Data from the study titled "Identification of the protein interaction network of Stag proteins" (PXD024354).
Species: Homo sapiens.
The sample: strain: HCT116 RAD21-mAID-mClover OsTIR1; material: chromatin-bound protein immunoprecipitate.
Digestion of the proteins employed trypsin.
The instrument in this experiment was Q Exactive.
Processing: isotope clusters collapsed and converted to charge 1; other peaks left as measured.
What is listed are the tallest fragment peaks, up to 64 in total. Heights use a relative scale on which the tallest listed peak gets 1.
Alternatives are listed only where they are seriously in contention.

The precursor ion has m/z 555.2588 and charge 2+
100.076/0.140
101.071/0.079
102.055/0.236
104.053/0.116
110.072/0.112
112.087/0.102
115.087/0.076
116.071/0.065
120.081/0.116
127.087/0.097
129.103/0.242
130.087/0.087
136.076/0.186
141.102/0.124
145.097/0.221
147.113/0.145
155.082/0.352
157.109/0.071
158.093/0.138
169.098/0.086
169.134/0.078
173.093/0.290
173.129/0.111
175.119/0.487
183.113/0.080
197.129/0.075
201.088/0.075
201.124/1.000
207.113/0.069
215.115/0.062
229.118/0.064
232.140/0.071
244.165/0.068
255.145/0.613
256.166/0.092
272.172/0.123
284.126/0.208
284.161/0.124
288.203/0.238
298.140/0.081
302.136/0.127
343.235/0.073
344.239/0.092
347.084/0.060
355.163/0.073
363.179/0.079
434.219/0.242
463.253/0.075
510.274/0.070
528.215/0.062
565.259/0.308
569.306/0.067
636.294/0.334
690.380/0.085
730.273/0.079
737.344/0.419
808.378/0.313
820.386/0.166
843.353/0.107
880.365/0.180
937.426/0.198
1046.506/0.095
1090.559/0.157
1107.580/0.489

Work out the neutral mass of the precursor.
Evaluating 2 × (m/z − 1.00728) gives 1108.503 Da.

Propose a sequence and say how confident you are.
ATEATAMAMGR - 99%

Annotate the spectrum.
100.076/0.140 ?
101.071/0.079 ?
102.055/0.236 Imm-E
104.053/0.116 Imm-M
110.072/0.112 ?
112.087/0.102 Imm-R-NH3
115.087/0.076 ?
116.071/0.065 ?
120.081/0.116 ?
127.087/0.097 ?
129.103/0.242 ?
130.087/0.087 ?
136.076/0.186 ?
141.102/0.124 ?
145.097/0.221 a2
147.113/0.145 ?
155.082/0.352 b2-H2O
157.109/0.071 y1-H2O
158.093/0.138 y1-NH3
169.098/0.086 ?
169.134/0.078 ?
173.093/0.290 b2
173.129/0.111 ?
175.119/0.487 y1
183.113/0.080 ?
197.129/0.075 ?
201.088/0.075 ?
201.124/1.000 ?
207.113/0.069 ?
215.115/0.062 y2-NH3
229.118/0.064 ?
232.140/0.071 y2
244.165/0.068 ?
255.145/0.613 ?
256.166/0.092 ?
272.172/0.123 ?
284.126/0.208 b3-H2O
284.161/0.124 ?
288.203/0.238 ?
298.140/0.081 ?
302.136/0.127 b3
343.235/0.073 ?
344.239/0.092 ?
347.084/0.060 ?
355.163/0.073 b4-H2O
363.179/0.079 y3
434.219/0.242 y4
463.253/0.075 ?
510.274/0.070 ?
528.215/0.062 ?
565.259/0.308 y5
569.306/0.067 ?
636.294/0.334 y6
690.380/0.085 ?
730.273/0.079 ?
737.344/0.419 y7
808.378/0.313 y8
820.386/0.166 ?
843.353/0.107 ?
880.365/0.180 ?
937.426/0.198 y9
1046.506/0.095 ?
1090.559/0.157 ?
1107.580/0.489 ?

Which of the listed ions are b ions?
b2 and b3.

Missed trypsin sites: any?
None present.